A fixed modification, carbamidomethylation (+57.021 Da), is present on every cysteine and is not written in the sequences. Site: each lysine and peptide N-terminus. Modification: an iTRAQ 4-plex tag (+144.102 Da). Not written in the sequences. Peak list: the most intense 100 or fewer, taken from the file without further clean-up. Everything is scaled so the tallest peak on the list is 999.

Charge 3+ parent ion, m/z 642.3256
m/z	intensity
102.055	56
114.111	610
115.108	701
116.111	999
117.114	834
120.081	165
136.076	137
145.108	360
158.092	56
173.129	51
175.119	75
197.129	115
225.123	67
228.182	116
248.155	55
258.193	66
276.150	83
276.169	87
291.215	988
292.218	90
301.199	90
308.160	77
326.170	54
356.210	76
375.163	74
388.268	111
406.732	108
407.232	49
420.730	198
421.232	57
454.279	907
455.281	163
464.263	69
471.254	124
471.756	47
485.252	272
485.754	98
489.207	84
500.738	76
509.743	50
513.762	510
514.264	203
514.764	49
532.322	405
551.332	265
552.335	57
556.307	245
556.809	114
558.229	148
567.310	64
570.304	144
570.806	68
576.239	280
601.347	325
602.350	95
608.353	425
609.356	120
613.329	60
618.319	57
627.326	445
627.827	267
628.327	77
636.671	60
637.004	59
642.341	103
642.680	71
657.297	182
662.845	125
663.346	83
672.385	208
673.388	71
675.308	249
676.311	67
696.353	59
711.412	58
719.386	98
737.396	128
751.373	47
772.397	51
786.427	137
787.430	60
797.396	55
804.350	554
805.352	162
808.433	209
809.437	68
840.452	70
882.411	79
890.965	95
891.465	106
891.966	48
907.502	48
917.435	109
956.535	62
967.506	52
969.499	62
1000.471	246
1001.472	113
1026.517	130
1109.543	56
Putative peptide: DDNSVELTVAEGPYK, very high, 99%
Modified residues: only the fixed ones
Formula: C78[13C]6H133N19[15N]2O30
Calculated monoisotopic mass: 1923.9669 Da
Matched intensity: 56%
Bonds covered: 13 of 14
From protein: Neutral alpha-glucosidase AB (Ganab, Q8BHN3)
Position in protein: 134-148
Protein's organism: Mus musculus
Peaks accounted for: 102.055 imm(E), 114.111 tag reporter, 115.108 tag reporter, 116.111 tag reporter, 117.114 tag reporter, 136.076 imm(Y), 145.108 whole tag, 276.169 y3^2+, 291.215 y1, 292.218 y1 isotope, 375.163 b2, 454.279 y2, 455.281 y2 isotope, 489.207 b3, 551.332 y3, 552.335 y3 isotope, 558.229 b4-H2O, 576.239 b4, 608.353 y4, 609.356 y4 isotope, 657.297 b5-H2O, 675.308 b5, 676.311 b5 isotope, 719.386 y5-H2O, 737.396 y5, 804.350 b6, 805.352 b6 isotope, 808.433 y6, 809.437 y6 isotope, 907.502 y7, 917.435 b7, 1000.471 b8-H2O, 1001.472 b8-H2O isotope

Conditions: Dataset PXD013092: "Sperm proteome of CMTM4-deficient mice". Source organism: Mus musculus. Sample conditions: material: sperm; itraq mix: Cmtm4 knockout and wild type. Digestion was done with trypsin. Source instrument: Q Exactive.